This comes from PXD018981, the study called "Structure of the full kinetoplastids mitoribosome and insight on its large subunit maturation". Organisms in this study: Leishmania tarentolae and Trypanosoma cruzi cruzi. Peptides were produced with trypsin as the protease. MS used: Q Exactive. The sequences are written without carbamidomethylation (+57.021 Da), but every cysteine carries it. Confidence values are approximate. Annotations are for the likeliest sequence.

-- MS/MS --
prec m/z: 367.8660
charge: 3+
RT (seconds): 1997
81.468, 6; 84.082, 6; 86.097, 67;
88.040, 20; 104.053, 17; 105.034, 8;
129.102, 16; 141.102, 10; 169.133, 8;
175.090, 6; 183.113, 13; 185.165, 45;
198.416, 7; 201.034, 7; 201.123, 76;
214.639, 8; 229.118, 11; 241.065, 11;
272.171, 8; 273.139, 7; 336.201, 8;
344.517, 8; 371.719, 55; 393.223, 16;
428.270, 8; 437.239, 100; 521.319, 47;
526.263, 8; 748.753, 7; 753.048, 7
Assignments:
  272.17 y(2)
  428.27 y(3)
  214.64 y(3)²⁺
  336.20 y(5)²⁺
  371.72 y(6)²⁺
  437.24 y(7)²⁺
  229.12 b(2)
  88.04 a(1)
  201.12 a(2)
  84.08 immonium K-NH3
  86.10 immonium L/I
  104.05 immonium M
What it could be: {"DLMAKDRPR": "99%"}
Error: +0.1 ppm
Share of listed intensity explained: 62%
Backbone bonds with an ion: 5 of 8
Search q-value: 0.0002
Residues the ladder does not order: D1-L2, K5-D6, P8-R9